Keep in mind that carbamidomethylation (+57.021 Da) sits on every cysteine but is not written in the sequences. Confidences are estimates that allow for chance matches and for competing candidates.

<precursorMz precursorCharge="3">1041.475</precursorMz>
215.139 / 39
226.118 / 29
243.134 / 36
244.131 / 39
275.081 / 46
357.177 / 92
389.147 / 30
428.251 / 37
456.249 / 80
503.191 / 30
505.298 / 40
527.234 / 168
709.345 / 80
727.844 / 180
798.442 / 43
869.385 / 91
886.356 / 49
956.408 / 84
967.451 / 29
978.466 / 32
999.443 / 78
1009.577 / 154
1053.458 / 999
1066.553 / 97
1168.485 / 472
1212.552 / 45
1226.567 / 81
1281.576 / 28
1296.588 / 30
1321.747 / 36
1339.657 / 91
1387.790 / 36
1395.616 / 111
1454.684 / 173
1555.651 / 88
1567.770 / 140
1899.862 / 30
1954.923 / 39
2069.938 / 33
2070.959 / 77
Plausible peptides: {"LENVLTCHVCLDICNIDPSCGFGSWR": 0.99}
Molecular formula: C132H204N38O42S4
Share of listed intensity explained: 84%
Bond coverage: 15 of 25
Protein: Collagen alpha-3(VI) chain (COL6A3, P12111)
Location: 2578-2603
Protein's organism: Homo sapiens
Precursor neutral mass: 3121.403 Da
Order not fixed by the main ion series: L1-E2, L5-V9, G21-R26
Fragment matches: 215.14 a2; 243.13 b2; 275.08 int CN; 357.18 b3; 389.15 int CLD; 428.25 a4; 456.25 b4; 503.19 int DICN; 527.23 y9^2+; 709.35 y6; 727.84 b12^2+; 869.39 y7; 956.41 y8; 1053.46 y9; 1066.55 b9; 1168.49 y10; 1226.57 b10; 1281.58 y11; 1339.66 b11; 1395.62 y12; 1454.68 b12; 1555.65 y13; 1567.77 b13; 1954.92 b16; 2069.94 b17; 2070.96 b17 isotope

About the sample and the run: Organism: Homo sapiens. MS2 fragmentation method: HCD.